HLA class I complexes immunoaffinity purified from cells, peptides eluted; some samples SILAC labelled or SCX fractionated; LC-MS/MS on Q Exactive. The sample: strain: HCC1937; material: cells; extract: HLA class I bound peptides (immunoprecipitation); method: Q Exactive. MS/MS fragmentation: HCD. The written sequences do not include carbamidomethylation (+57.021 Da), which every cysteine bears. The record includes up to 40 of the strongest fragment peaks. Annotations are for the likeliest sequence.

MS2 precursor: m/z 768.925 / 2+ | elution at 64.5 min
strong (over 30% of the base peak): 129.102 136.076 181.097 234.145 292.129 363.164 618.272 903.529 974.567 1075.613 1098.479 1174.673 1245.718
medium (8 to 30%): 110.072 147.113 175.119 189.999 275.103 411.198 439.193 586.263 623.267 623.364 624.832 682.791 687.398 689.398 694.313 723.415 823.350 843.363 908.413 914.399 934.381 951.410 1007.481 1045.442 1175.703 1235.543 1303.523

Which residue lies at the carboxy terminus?
Residue: lysine (K).

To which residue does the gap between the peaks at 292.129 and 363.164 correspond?
For a gap of 71.035, the match is alanine (A), with residue mass 71.037.

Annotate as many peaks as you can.
129.10: y1-18, 136.08: Y immonium, 147.11: y1, 275.10: b2-17, 292.13: b2, 363.16: b3, 623.36: y11(2+), 687.40: y12(2+), 689.40: y5, 903.53: y7, 974.57: y8, 1075.61: y9, 1174.67: y10, 1245.72: y11

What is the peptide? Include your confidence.
YQAVTATLEEKRK (0.99)